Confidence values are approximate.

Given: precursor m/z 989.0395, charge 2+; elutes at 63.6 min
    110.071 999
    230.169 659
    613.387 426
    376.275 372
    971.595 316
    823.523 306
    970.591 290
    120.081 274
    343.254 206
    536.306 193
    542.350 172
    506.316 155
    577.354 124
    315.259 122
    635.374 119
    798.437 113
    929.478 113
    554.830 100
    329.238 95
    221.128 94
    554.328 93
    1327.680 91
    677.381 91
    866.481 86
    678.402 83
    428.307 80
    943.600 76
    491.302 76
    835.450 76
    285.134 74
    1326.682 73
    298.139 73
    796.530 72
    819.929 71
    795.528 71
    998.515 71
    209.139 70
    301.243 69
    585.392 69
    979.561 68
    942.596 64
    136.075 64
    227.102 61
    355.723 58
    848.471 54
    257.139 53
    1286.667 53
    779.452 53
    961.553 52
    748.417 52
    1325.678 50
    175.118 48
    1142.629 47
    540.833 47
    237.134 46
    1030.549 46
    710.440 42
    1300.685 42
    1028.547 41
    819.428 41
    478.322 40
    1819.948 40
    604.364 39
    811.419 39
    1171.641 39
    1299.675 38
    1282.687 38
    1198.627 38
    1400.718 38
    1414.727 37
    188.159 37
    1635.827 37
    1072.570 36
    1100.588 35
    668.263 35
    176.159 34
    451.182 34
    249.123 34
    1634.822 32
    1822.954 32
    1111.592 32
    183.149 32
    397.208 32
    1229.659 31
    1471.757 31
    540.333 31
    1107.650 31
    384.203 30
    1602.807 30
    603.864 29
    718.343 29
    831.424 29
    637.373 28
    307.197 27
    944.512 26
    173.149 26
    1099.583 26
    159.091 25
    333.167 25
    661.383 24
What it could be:
#1 [+229.1629]-LYATTSLYSAWDK[+229.1629]: 99%
Formula: C87[13C]8H143N17[15N]2O26
Mass error: -0.8 ppm
Explained intensity: 32%
Bond coverage: 12 of 12
From protein: Methanethiol oxidase (Selenbp1, P17563)
Organism: Mus musculus
Neutral mass: 1976.064 Da
Fragment matches: 136.075 immonium Y | 159.091 immonium W | 230.169 cleaved tag | 315.259 a(1) | 343.254 b(1) | 376.275 y(1) | 478.322 a(2) | 491.302 y(2) | 506.316 b(2) | 577.354 b(3) | 677.381 y(3) | 678.402 b(4) | 748.417 y(4) | 779.452 b(5) | 835.450 y(5) | 848.471 b(6)-H2O | 866.481 b(6) | 961.553 b(7)-H2O | 979.561 b(7) | 998.515 y(6) | 1111.592 y(7) | 1142.629 b(8) | 1198.627 y(8) | 1229.659 b(9) | 1282.687 b(10)-H2O | 1299.675 y(9) | 1300.685 b(10) | 1400.718 y(10) | 1471.757 y(11) | 1634.822 y(12) | 1635.827 y(12) iso1
Probably co-isolated: [+229.1629]-VVNAPIFHVNSDDPEAVMYVC[+57.0215]K[+229.1629], 3+, precursor 988.18. Ions: 428.307 b(2) | 536.306 y(2) | 542.350 b(3) | 613.387 b(4) | 635.374 y(3) | 710.440 b(5) | 798.437 y(4) | 823.523 b(6) | 929.478 y(5) | 970.591 b(7) | 1028.547 y(6) | 1099.583 y(7) | 1107.650 b(8) | 1325.678 y(9)

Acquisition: The analysed material came from Mus musculus. Sample conditions: strain: C57BL/6N; sex: male and female mixed in TMT set. Cleaved with trypsin. Instrument: Orbitrap Exploris 240; fragmentation: HCD.